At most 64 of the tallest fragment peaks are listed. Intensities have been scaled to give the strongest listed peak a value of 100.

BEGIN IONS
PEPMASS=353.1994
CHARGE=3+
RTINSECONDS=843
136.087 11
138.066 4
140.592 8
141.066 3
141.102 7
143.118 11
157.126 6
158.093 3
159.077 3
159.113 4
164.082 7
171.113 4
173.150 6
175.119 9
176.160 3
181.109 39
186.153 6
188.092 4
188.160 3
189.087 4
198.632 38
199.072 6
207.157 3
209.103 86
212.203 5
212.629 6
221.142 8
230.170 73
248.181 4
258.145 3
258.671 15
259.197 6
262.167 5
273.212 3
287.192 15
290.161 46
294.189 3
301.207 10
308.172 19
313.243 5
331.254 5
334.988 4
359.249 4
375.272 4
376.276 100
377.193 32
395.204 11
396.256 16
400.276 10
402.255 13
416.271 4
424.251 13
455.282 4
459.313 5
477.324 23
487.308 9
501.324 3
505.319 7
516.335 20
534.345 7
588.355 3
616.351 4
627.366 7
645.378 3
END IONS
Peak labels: 376.276 [y(1) +K(tmt)]; 477.324 [y(2) +T]; 534.345 [y(3) +G]; 209.103 [b(2) +HA]; 308.172 [b(3) +V]; 395.204 [b(4) +S]; 359.249 [y(1)-NH3]; 459.313 [y(2)-H2O]; 516.335 [y(3)-H2O]; 258.671 [y(3)-H2O(2+)]; 645.378 [y(4)-H2O]; 290.161 [b(3)-H2O]; 377.193 [b(4)-H2O]; 181.109 [a(2)]; 141.066 [internal GT-H2O]; 143.118 [internal AV-CO]; 159.077 [internal GT]; 171.113 [internal AV]; 258.145 [internal AVS]; 230.170 [intact tag]
Best match: HAVSEGTK(tmt), confident
Molecular formula: C42[13C]4H77N12[15N]O15
Bonds covered: 6 of 7
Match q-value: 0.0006
Precursor neutral mass: 1056.576 Da
Order not shown by the fragments: H1-A2

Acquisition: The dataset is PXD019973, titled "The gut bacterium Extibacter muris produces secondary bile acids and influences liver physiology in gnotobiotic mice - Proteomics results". The sample was taken from Mus musculus. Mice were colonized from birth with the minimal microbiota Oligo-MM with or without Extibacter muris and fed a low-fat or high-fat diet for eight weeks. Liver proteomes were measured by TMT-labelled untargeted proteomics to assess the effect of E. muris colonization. Recorded for this sample: material: liver. For digestion, trypsin was used. The mass spectrometer used for acquisition was Q Exactive HF.